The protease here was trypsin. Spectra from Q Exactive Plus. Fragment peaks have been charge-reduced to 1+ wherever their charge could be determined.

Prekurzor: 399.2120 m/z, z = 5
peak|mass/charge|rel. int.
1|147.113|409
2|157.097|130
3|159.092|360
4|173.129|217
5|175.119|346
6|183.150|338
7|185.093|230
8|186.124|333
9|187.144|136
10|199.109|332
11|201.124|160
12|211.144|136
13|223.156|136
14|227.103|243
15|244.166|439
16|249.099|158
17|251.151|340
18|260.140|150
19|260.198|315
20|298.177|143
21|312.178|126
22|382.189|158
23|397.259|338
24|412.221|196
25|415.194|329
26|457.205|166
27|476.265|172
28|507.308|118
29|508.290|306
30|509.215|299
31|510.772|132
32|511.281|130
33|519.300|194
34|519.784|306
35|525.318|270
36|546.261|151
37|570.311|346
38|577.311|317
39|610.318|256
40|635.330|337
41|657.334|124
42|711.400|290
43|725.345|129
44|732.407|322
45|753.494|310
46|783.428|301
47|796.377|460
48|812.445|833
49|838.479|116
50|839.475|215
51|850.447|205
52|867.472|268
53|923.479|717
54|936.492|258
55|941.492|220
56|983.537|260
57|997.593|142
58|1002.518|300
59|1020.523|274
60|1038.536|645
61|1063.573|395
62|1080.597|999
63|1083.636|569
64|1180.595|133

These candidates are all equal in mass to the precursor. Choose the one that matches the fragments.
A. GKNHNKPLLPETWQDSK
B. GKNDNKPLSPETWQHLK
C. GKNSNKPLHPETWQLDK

The answer is GKNDNKPLSPETWQHLK, option B. b and y ions with a match: 4 for A, 15 for B and 4 for C.

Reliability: 99%
Marked peaks:
| m/z | ion |
|---|---|
| 147.113 | y1 |
| 159.092 | immonium W |
| 186.124 | b2 |
| 260.198 | y2 |
| 298.177 | internal-PLS |
| 397.259 | y3 |
| 415.194 | b4 |
| 507.308 | y4-18 |
| 508.290 | y4-17 |
| 510.772 | y8-18^2+ |
| 525.318 | y4 |
| 657.334 | b6 |
| 711.400 | y5 |
| 732.407 | y12^2+ |
| 812.445 | y6 |
| 839.475 | a8 |
| 850.447 | b8-17 |
| 867.472 | b8 |
| 923.479 | b16^2+ |
| 936.492 | b9-18 |
| 941.492 | y7 |
| 1020.523 | y8-18 |
| 1038.536 | y8 |
| 1180.595 | b11 |